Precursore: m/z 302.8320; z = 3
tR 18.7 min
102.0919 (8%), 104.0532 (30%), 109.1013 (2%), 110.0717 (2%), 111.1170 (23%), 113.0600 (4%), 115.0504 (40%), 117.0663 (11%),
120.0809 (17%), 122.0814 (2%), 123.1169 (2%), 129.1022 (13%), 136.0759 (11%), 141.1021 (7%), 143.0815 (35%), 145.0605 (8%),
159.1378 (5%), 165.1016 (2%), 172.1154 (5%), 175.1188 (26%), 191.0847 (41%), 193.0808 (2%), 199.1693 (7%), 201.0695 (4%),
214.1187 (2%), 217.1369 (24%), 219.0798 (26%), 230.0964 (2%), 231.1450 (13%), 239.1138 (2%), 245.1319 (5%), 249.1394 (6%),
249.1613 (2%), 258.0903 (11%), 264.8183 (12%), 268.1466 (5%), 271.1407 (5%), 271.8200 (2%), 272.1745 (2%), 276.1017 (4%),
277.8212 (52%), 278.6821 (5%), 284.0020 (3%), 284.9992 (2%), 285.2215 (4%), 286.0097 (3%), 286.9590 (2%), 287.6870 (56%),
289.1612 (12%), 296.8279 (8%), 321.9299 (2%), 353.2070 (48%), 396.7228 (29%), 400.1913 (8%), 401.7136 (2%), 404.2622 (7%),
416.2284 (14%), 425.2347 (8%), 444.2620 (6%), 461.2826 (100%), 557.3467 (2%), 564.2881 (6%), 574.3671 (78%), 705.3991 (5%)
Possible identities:
  GGSMLGTKR, 99%
PTMs: none
Monoisotopic mass: 905.4753 Da
Error: -1.2 ppm
Share of listed intensity explained: 68%
Bond coverage: 7 of 8
Source protein: ATP-dependent 6-phosphofructokinase, liver type (PFKL, P17858)
Position in protein: 462-470
Order taken from the database: T7-K8
Ions assigned:
ion	m/z
y1	175.1188
y3	404.2622
y4	461.2826
y4^2+	231.1450
y5	574.3671
y5^2+	287.6870
y6^2+	353.2070
y7^2+	396.7228
y7^3+	264.8183
y8^2+	425.2347
b2	115.0504
y5-H2O^2+	278.6821
y8-H2O^2+	416.2284
precursor-H2O^3+	296.8279
int(GS-CO)	117.0663
int(GS)	145.0605
int(SM-CO)	191.0847
int(SM-H2O)	201.0695
int(ML-CO)	217.1369
int(SM)	219.0798
int(ML)	245.1319
int(GSM-H2O)	258.0903
int(GSM)	276.1017
imm. M	104.0532

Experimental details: Derived from Homo sapiens. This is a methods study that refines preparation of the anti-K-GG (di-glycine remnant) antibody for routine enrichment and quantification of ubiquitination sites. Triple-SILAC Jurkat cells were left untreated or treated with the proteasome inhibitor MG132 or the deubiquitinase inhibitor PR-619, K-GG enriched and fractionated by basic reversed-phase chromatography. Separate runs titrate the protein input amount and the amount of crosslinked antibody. Sample details: extract: K-GG peptide immunoprecipitation; dose: 5 mg protein input. Proteins were proteolysed with trypsin. The peptide ions were fragmented by HCD.